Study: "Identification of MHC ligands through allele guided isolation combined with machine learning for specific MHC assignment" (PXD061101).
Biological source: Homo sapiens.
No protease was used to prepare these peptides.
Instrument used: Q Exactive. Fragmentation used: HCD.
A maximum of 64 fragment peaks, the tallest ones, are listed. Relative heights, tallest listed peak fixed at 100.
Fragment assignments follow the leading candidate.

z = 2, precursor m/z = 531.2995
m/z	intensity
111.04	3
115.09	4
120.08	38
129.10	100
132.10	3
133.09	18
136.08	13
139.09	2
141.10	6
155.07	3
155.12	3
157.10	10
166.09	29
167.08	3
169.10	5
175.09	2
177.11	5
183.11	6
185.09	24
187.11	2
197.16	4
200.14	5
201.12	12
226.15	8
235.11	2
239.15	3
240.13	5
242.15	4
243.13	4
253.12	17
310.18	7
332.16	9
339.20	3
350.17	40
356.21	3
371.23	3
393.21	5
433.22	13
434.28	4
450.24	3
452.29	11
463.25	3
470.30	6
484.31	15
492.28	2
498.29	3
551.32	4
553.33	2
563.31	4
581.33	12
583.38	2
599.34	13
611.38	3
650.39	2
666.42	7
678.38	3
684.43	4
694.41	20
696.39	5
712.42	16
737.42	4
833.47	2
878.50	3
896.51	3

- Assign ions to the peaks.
  350.17 y(3) | 120.08 imm(F) | 166.09 y(1) | 185.09 internal PS | 694.41 b(6)-H2O | 253.12 y(2) | 712.42 b(6) | 484.31 internal KLEI | 599.34 b(5) | 581.33 b(5)-H2O | 201.12 a(2) | 452.29 b(4)-H2O | 157.10 internal PS-CO | 332.16 y(3)-H2O | 470.30 b(4) | 243.13 internal LE | 684.43 a(6) | 167.08 internal PS-H2O | 371.23 internal KLE | 878.50 b(8)-H2O | 896.51 b(8) | 339.20 b(3)-H2O | 356.21 internal LEI | 463.25 y(4) | 833.47 y(7) | 235.11 y(2)-H2O

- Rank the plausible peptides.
  EVKLEIPSF
Confidence: very strong, 99%

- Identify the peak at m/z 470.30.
  m/z 470.30 corresponds to b(4), i.e. the first 4 residues (EVKL), charge 1+.